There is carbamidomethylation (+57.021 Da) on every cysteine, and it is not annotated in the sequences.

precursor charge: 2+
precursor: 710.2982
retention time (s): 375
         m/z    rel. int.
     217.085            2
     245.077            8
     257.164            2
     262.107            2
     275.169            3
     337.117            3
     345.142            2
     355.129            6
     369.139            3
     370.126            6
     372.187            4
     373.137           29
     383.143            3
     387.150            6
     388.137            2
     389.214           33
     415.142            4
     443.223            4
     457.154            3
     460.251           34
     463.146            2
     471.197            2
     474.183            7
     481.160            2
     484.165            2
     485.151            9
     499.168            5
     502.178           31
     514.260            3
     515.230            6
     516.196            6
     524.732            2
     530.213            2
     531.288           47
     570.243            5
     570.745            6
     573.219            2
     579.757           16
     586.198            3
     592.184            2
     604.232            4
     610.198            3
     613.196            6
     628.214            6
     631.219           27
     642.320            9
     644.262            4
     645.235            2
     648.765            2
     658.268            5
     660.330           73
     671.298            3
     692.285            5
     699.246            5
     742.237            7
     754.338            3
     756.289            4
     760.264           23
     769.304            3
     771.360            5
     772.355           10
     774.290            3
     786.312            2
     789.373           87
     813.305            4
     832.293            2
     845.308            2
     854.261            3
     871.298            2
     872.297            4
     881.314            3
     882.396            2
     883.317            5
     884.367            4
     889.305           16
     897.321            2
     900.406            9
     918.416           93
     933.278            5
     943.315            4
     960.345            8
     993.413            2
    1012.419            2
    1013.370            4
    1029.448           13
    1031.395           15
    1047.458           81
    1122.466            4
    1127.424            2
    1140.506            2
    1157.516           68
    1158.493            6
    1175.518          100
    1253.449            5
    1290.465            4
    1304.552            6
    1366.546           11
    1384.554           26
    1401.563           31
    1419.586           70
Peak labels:
245.077,b(2)
275.169,y(2)
345.142,a(3)
369.139,internal EQE-H2O
370.126,internal EEE-H2O
372.187,y(3)-NH3
373.137,b(3)
387.150,internal EQE
388.137,internal EEE
389.214,y(3)
443.223,y(4)-NH3
460.251,y(4)
474.183,a(4)
484.165,b(4)-H2O
485.151,b(4)-NH3
502.178,b(4)
514.260,y(5)-NH3
515.230,y(9)-H2O(2+)
516.196,internal EQEE
531.288,y(5)
631.219,b(5)
642.320,y(6)-H2O
660.330,y(6)
760.264,b(6)
771.360,y(7)-H2O
789.373,y(7)
871.298,b(7)-H2O
889.305,b(7)
900.406,y(8)-H2O
918.416,y(8)
943.315,b(8)-NH3
960.345,b(8)
1013.370,b(9)-H2O
1029.448,y(9)-H2O
1047.458,y(9)
1157.516,y(10)-H2O
1158.493,y(10)-NH3
1175.518,y(10)
1304.552,y(11)
1419.586,precursor
Possible identities: {"DEQEEEEAANQK": "very high"}
Modifications: none | Theoretical neutral mass: 1418.5797 Da | Error: +1.5 ppm | Matched intensity: 77% | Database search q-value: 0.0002 | Organism: Mus musculus | Measured neutral mass: 1418.582 Da

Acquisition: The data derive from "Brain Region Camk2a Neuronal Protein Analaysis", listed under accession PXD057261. The sample was prepared from Mus musculus. Brain tissue sonicated in urea/SDS lysis buffer, lipid and nucleic acid removal, pre-clearing, enrichment of azide-labelled proteins on DBCO agarose beads, digestion, desalting; nanoElute C18 25 cm, 32 min gradient, timsTOF Pro DDA-PASEF. The sample: extract: BONCAT-labelled protein enrichment (DBCO beads). The proteins had been digested by trypsin. Instrument: timsTOF Pro.